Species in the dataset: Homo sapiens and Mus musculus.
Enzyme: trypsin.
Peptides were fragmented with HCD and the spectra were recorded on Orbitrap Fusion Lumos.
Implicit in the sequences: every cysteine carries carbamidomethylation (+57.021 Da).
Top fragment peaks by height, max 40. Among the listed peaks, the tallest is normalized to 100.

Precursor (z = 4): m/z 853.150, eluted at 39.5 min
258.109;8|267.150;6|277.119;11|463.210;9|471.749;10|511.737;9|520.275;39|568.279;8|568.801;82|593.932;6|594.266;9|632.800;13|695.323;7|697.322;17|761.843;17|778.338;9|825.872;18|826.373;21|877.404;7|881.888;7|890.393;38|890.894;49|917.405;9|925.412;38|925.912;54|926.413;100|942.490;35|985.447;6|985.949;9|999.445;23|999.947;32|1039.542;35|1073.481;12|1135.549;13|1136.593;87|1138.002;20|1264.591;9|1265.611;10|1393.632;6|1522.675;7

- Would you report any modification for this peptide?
  No, nothing to report.

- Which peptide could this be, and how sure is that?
  RTAHNDTEPIEEEQEAFFEPPPGQGEDVLK
How sure: almost certain

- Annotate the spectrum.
  y9+ 942.490, y9++ 471.749, y10+ +P 1039.542, y10++ 520.275, y11+ +P 1136.593, y11++ 568.801, b6+ 695.323, b8+ +TE 925.412, b8++ 463.210, b9++ +P 511.737, b10+ +I 1135.549, b10++ 568.279, b11+ +E 1264.591, b11++ 632.800, b12+ +E 1393.632, b12++ 697.322, b13+ +E 1522.675, b13++ 761.843, b14++ +Q 825.872, b15++ +E 890.393, b15+++ 593.932, b16++ +A 925.912, b17++ +F 999.445, b15-NH3++ 881.888, EQ internal 258.109, FE internal 277.119, b15+++ 13C 594.266, b14++ 13C 826.373, b15++ 13C 890.894, b16++ 13C 926.413, b17++ 13C 999.947

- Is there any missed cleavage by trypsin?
  Yes, 1; the enzyme did not cut after R1.

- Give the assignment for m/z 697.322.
  The peak at m/z 697.322 belongs to b12++, i.e. the first 12 residues (RTAHNDTEPIEE), charge 2+.

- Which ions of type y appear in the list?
  y9, y10 and y11.